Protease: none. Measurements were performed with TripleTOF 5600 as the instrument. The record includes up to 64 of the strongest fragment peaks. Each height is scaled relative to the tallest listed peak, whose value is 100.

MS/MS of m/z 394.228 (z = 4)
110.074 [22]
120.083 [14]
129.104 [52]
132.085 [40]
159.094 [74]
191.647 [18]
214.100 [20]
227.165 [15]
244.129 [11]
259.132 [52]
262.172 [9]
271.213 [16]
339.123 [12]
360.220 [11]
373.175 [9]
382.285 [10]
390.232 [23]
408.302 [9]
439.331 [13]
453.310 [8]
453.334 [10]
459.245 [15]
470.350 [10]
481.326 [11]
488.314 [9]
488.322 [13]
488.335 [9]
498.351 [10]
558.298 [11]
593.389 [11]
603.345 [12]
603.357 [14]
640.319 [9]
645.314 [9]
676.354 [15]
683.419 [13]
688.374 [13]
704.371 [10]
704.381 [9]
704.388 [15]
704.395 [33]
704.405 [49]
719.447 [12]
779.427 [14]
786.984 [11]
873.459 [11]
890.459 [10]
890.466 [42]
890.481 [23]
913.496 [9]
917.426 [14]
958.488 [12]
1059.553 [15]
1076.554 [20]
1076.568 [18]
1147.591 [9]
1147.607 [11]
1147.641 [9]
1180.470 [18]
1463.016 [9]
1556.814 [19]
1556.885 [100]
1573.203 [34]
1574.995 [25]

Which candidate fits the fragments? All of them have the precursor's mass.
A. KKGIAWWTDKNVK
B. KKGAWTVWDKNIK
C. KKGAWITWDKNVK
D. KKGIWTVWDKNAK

Final answer: A, KKGIAWWTDKNVK. Counting the matched b and y ions gives 9 for A, 1 for B, 5 for C and 2 for D.

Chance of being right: 0.99
Assigned peaks: 129.10 (b2(2+)), 159.09 (W immonium), 360.22 (y3), 470.35 (a5), 481.33 (b5-17), 488.32 (y4), 498.35 (b5), 603.35 (y5), 704.40 (y6), 873.46 (y7-17), 890.47 (y7), 1059.55 (y8-17), 1076.55 (y8), 1147.59 (y9)